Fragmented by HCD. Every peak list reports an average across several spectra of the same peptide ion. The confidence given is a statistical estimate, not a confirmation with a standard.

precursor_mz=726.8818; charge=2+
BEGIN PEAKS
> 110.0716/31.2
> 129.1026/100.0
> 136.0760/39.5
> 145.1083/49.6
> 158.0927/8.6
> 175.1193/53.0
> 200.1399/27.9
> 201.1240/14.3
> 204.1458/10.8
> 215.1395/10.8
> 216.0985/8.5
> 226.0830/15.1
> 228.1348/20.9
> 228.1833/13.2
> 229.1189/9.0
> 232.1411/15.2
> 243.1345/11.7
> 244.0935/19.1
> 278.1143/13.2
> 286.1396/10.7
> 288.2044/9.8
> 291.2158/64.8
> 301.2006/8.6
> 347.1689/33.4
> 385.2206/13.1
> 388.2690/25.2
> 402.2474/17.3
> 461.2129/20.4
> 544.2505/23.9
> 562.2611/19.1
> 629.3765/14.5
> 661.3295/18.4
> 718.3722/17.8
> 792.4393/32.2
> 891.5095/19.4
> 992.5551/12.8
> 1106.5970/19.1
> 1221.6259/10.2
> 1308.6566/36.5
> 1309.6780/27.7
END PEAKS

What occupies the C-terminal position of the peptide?
Arginine, R.

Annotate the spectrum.
m/z 175.1193: y1
m/z 288.2044: y2
m/z 402.2474: y3
m/z 629.3765: y5
m/z 792.4393: y6
m/z 891.5095: y7
m/z 992.5551: y8
m/z 1106.5970: y9
m/z 1221.6259: y10
m/z 232.1411: b1
m/z 347.1689: b2
m/z 461.2129: b3
m/z 562.2611: b4
m/z 661.3295: b5
m/z 158.0927: y1-NH3
m/z 385.2206: y3-NH3
m/z 544.2505: b4-H2O
m/z 204.1458: a1
m/z 718.3722: precursor-NH3 2+
m/z 200.1399: internal NI-CO
m/z 201.1240: internal TV
m/z 216.0985: internal NT
m/z 228.1348: internal NI
m/z 278.1143: internal YN
m/z 136.0760: immonium Y
m/z 145.1083: whole tag

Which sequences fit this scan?
[iTRAQ4plex]-SDNTVYNINIR
Conf.: very strong

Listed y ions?
y1, y2, y3, y5, y6, y7, y8, y9 and y10.